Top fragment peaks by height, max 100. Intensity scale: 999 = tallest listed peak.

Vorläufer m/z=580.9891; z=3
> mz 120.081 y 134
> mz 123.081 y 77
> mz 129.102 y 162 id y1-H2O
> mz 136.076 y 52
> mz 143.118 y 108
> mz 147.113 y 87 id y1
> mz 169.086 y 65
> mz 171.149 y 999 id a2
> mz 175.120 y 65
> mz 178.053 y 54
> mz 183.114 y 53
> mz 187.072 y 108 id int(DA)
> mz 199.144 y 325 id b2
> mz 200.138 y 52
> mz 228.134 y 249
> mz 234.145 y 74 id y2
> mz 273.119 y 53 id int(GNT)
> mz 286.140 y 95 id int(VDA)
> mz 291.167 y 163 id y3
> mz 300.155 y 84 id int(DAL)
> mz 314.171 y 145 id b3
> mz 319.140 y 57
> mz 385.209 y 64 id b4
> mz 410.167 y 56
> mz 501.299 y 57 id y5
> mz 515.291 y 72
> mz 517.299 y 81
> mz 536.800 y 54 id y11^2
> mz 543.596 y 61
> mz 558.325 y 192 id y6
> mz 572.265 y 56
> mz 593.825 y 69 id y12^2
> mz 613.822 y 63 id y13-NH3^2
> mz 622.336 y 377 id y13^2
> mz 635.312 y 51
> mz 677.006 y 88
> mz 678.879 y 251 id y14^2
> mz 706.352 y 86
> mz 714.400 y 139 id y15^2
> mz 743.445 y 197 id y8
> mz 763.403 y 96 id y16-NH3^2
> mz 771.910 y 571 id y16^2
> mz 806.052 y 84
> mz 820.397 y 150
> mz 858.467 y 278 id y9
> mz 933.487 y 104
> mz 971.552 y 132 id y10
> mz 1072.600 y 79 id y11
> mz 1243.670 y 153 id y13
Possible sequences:
1) VVDALGNTIDGKGPIGSK | almost certain
Elemental formula: C75H129N21O26; Precursor error: +2.1 ppm; Intensity explained: 73%; Backbone bonds with an ion: 14 of 17; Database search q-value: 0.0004; Neutral mass: 1739.945 Da; Order not fixed by the main ion series: G11-K12, P14-I15

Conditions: The biological material was derived from Xenopus laevis. The study asks how folate receptor 1 (FOLR1) acts during neural tube formation beyond its role in folate transport. FOLR1 was immunoprecipitated from lysates of neurulating Xenopus laevis embryos, and the co-precipitated proteins were identified by LC-MS/MS. Control immunoprecipitations used anti-GFP antibody or normal rabbit IgG. Digestion of the proteins employed trypsin. Instrument = Q Exactive.